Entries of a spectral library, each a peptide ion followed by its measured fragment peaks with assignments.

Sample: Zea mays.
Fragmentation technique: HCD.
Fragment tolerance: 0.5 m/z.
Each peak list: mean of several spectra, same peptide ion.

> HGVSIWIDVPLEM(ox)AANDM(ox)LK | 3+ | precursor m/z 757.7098
167.2,4 = a2 | 187.2,12 | 270.2,7 | 334.2,3 |
340.3,24 | 377.3,5 | 407.3,10 = y3 | 466.4,8 = a5 |
476.4,18 = b5-H2O | 494.3,32 = b5 | 636.4,14 = y5 | 643.5,11 |
680.5,48 = b6 | 681.5,15 = b6 M+1 | 708.5,10 | 714.5,17 |
765.5,6 = a7 | 778.5,20 = y7 | 793.5,15 = b7 | 795.5,6 |
891.6,4 = b8-NH3 | 908.6,100 = b8 | 909.6,42 = b8 M+1 | 925.5,14 = y8 |
926.6,10 = y8 M+1 | 990.6,20 = b9-NH3 | 991.5,7 = b9-NH3 M+1 | 1007.6,46 = b9 |
1054.5,17 = y9 | 1079.7,13 | 1080.7,5 | 1136.7,16 |
1200.7,28 | 1201.7,13 | 1264.7,26 = y11 | 1265.7,11 = y11 M+1
Assignment confidence: 99%

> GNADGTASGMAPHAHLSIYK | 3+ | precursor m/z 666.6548
127.1,34 | 129.1,25 = y1-H2O | 130.1,40 = y1-NH3 | 136.1,41 = immonium Y |
147.1,34 = y1 | 155.1,32 = b2-NH3 | 172.1,81 = b2 | 173.1,26 |
175.1,19 | 198.1,31 | 199.2,24 | 227.2,20 |
235.1,30 | 243.1,29 = b3 | 244.1,17 | 249.1,18 |
310.1,53 = y2 | 331.2,24 | 341.2,19 = b4-NH3 | 348.2,16 |
359.3,19 | 452.3,16 | 481.1,22 | 484.9,28 = y8++ |
487.3,19 | 510.5,28 | 533.5,74 = y9++ | 550.9,40 |
552.2,25 | 556.3,20 | 559.6,55 | 568.9,36 = y10++ |
583.4,17 | 603.6,20 | 623.5,30 = y5 | 634.4,19 = y11++ |
635.2,17 | 645.0,18 | 649.4,19 | 657.7,26 |
658.4,28 | 662.7,23 = y12++ | 663.6,16 | 706.6,69 = y13++ |
716.2,16 | 738.6,21 | 742.0,62 = y14++ | 760.5,24 = y6 |
762.6,18 | 792.6,19 = y15++ | 811.7,23 | 812.5,17 |
821.1,38 = y16++ | 825.8,18 | 831.6,21 = y7 | 832.5,18 |
841.4,28 | 878.6,31 = y17++ | 968.5,21 = y8 | 972.5,20 |
1065.6,100 = y9 | 1066.6,51 = y9 M+1 | 1136.7,30 = y10 | 1324.8,17 = y12
Assignment confidence: 99%